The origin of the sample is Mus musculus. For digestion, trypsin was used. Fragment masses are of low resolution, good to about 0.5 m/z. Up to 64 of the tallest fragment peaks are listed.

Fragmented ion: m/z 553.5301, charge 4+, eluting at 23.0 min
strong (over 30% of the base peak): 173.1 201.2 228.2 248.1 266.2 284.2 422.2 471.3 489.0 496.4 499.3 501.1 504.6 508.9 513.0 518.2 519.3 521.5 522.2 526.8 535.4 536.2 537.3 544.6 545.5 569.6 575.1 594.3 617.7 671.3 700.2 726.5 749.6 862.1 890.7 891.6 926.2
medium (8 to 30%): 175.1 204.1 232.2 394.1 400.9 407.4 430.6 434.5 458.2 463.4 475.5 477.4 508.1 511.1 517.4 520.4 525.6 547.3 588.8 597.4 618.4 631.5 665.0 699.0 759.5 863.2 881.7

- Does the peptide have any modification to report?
  Yes, the peptide is modified: carbamidomethylation on C3.

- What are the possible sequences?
  ISC(cam)AGPQTYKEHLEGQKHK
Chance of being right: 99%

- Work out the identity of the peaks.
  173.1 -> a2, 201.2 -> b2, 284.2 -> y2, 575.1 -> y14³⁺, 597.4 -> y5, 617.7 -> y10²⁺ or y16³⁺, 618.4 -> b11²⁺, 671.3 -> y17³⁺, 699.0 -> y11²⁺, 700.2 -> y18³⁺, 726.5 -> y6, 749.6 -> y12²⁺, 862.1 -> y14²⁺, 890.7 -> y15²⁺, 926.2 -> y16²⁺

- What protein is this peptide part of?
  Zinc finger RNA-binding protein (Zfr, O88532), residues 338 to 356.